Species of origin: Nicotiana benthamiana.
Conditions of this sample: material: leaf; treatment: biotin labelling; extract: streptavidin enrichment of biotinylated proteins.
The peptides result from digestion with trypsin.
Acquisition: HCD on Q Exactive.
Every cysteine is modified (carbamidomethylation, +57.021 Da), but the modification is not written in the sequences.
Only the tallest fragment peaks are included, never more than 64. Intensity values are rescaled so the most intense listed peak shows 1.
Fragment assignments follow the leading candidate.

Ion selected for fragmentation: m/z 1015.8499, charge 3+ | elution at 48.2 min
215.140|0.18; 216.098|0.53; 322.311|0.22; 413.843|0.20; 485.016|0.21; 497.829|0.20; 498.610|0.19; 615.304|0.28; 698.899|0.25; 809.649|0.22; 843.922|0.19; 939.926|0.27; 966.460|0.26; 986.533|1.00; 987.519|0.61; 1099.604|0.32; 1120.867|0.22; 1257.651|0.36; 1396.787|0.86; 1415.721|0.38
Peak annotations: 986.533 is y10 | 1099.604 is y11 | 1396.787 is y14 | 698.899 is y14²⁺ | 1257.651 is y24²⁺ | 1415.721 is y28²⁺ | 216.098 is b2
Peptide: SQSASASGIEDLFQDLPSILPSASSGKPQK (possible, 60%)
Precursor neutral mass: 3044.528 Da